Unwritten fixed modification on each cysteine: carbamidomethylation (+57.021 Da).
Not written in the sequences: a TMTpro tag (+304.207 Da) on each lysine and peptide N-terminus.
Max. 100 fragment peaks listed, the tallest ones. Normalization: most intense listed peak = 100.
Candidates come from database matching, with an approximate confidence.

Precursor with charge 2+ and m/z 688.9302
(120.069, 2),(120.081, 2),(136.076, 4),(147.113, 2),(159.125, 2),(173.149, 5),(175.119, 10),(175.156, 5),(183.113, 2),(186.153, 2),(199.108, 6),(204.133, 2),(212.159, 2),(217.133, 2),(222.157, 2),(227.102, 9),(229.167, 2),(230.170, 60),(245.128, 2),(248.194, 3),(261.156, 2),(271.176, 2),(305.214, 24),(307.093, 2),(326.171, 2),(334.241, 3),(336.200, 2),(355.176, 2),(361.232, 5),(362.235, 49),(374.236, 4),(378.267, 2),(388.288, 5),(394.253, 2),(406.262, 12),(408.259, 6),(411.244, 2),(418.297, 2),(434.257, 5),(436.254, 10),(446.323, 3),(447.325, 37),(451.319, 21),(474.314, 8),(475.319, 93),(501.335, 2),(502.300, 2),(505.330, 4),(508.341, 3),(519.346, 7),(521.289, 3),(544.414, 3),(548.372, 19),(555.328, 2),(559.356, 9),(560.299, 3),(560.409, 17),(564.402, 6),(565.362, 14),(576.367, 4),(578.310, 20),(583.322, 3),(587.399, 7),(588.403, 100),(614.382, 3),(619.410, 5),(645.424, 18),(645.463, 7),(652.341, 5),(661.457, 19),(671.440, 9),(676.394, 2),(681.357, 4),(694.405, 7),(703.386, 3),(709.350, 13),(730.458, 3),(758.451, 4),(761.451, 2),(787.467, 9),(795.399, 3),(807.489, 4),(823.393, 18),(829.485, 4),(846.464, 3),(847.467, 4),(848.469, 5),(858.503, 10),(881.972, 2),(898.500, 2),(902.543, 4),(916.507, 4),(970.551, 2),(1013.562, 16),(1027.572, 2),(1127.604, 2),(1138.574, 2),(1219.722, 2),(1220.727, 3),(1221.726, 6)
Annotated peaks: 305.21 (tag ion) | 334.24 (a1) | 355.18 (internal PWA) | 362.24 (b1) | 447.33 (a2) | 451.32 (y1) | 475.32 (b2) | 548.37 (y2) | 619.41 (y3) | 730.46 (a4) | 758.45 (b4) | 829.49 (b5) | 902.54 (y5)
Candidate: GLPWAPK (prob. 95%)
Mods: only the fixed ones | Molecular formula: C54[13C]14H107N11[15N]4O14 | Calculated mass: 1375.8473 Da | Precursor mass error: -1.1 ppm | Bond coverage: 5 of 6 | Order taken from the database: P3-W4
Likely also present: ESGMNLNPEVEGTLIR, charge 3, m/z 688.36; its peaks: 175.12 (y1) | 521.29 (b2) | 559.36 (y5) | 578.31 (b3) | 709.35 (b4) | 787.47 (y7) | 823.39 (b5) | 916.51 (y8) | 1013.56 (y9) | 1127.60 (y10)

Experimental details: Source species: Homo sapiens. Proteins were subjected to digestion with trypsin. Instrument: Orbitrap Exploris 480, HCD.